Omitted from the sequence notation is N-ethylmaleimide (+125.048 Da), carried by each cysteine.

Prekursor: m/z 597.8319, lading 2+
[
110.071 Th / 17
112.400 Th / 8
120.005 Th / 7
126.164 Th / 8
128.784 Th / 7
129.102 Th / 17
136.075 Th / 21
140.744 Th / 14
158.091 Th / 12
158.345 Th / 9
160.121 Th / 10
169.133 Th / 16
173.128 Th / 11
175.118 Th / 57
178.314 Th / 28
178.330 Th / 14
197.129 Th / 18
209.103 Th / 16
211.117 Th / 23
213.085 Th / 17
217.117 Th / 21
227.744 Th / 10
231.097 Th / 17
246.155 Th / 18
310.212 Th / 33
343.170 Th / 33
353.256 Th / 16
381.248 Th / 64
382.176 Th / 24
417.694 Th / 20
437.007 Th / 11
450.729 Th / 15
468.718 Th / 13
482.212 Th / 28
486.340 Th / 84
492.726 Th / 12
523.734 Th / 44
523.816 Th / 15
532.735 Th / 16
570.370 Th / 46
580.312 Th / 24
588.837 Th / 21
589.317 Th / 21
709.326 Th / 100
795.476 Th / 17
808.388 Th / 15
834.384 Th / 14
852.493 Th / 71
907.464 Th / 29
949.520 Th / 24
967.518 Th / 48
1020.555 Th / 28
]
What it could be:
#1 ARDGPPDVVLR, 99%
Modifications: none
Chemical formula: C51H87N17O16
Calculated mass: 1193.6517 Da
Error: -2.0 ppm
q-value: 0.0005
Observed mass: 1193.649 Da
Stretches of unproven order: A1-R2, P5-D7
Fragment ions: 709.326 = b7, 486.340 = y4, 852.493 = y8, 175.118 = y1, 967.518 = y9, 343.170 = b3, 907.464 = b9, 1020.555 = b10, 949.520 = y9-H2O, 382.176 = b4-H2O, 211.117 = b2-NH3, 588.837 = precursor-H2O++, 589.317 = precursor-NH3++, 795.476 = y7, 213.085 = PD internal, 808.388 = b8, 158.091 = y1-NH3

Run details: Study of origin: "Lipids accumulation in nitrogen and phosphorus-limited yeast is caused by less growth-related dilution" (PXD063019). Species in the dataset: Yarrowia lipolytica and Rhodotorula toruloides. Sample conditions: strain: IFO0880; material: cells; method: label-free data-dependent acquisition, Orbitrap Fusion Lumos. Digestion of the proteins employed trypsin. Fragmentation by HCD.